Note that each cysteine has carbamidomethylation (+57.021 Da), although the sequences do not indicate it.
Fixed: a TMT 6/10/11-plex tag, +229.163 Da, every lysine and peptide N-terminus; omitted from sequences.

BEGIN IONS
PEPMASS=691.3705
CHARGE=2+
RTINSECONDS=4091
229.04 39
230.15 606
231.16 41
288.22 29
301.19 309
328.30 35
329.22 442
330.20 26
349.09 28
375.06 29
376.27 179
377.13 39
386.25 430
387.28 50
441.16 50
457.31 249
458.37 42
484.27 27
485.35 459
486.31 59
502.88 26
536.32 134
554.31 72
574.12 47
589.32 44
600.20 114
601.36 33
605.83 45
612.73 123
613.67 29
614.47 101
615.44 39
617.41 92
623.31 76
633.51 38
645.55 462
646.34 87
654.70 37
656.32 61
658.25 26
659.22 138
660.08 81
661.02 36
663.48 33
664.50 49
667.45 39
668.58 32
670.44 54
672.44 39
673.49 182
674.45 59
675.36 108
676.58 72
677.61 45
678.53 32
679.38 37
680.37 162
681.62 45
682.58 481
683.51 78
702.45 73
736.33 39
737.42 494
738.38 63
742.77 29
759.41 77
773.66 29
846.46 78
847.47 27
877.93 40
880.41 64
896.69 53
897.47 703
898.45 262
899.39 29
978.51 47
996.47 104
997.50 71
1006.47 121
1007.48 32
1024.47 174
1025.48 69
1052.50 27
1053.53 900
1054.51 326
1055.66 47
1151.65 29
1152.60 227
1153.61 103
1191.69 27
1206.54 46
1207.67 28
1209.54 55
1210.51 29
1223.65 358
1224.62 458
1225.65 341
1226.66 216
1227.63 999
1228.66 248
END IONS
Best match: VGVCGGSCK, secure
Modified residues: only the fixed ones
Elemental formula: C51[13C]8H102N14[15N]2O17S2
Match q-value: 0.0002
Measured neutral mass: 1380.726 Da
Order not fixed by the main ion series: none
Fragment assignments: {"y8": 1053.53, "y6": 897.47, "y5": 737.42, "precursor-H2O^2": 682.58, "b3": 485.35, "b1": 329.22, "b2": 386.25, "y8 isotope": 1054.51, "a1": 301.19, "y6 isotope": 898.45, "a3": 457.31, "y1": 376.27, "y4": 680.37, "y2": 536.32, "b8": 1006.47, "y7": 996.47, "a4": 617.41, "b7": 846.46, "b6": 759.41, "y3": 623.31, "b5": 702.45, "y7 isotope": 997.50, "y6-NH3": 880.41, "y5 isotope": 738.38, "b3 isotope": 486.31, "b2 isotope": 387.28, "y1 isotope": 377.13, "b8 isotope": 1007.48, "b7 isotope": 847.47}

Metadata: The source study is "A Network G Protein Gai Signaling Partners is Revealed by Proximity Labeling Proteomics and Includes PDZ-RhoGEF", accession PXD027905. Organism(s): Homo sapiens. Protease: trypsin. MS2 spectra: CID, acquired on Orbitrap Fusion. Fragment m/z values are accurate only to about 0.5.